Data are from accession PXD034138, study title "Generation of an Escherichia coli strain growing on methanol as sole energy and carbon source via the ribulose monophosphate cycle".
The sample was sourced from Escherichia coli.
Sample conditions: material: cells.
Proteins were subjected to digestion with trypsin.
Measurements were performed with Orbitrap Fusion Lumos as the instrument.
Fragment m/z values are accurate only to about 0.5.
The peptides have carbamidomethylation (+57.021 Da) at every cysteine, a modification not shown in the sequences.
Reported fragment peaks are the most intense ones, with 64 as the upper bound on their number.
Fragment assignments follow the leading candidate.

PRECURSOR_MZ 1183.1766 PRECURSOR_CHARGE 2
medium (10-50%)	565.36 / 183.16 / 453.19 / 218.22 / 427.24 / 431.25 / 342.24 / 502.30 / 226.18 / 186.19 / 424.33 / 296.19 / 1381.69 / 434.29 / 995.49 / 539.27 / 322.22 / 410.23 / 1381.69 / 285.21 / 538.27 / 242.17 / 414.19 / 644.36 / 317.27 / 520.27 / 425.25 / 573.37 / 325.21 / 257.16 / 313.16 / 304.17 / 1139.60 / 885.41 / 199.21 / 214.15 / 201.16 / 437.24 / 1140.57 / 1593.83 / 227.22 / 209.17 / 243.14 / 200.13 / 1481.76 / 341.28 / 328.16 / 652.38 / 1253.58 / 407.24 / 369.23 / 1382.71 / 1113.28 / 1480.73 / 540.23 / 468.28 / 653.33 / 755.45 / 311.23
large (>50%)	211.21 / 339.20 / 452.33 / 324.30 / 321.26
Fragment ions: 218.22 y2 +AK; 317.27 y3 +V; 431.25 y4 +N; 502.30 y5 +A; 573.37 y6 +A; 644.36 y7 +A; 885.41 y9 +IQ; 226.18 b2 +KP; 339.20 b3 +L; 452.33 b4 +I; 565.36 b5 +I; 652.38 b6 +S; 995.49 b10; 1139.60 b12 +GS; 1381.69 b14 +LE; 1480.73 b15 +V; 1593.83 b16 +I; 201.16 y2-NH3; 414.19 y4-NH3; 755.45 y8-NH3; 209.17 b2-NH3; 321.26 b3-H2O; 434.29 b4-H2O; 311.23 a3; 424.33 a4; 1140.57 b12 iso1; 1382.71 b14 iso1; 1481.76 b15 iso1
Leading candidate: KPLIISGTNAGSLEVIQAAANVAK [99%]
PTMs: none; Calculated monoisotopic mass: 2364.3377 Da; Error: +0.4 ppm; Matched intensity: 47%; From protein: NADH-quinone oxidoreductase subunit G (nuoG, Q8XCX2); Location: 495-518; Measured neutral mass: 2364.339 Da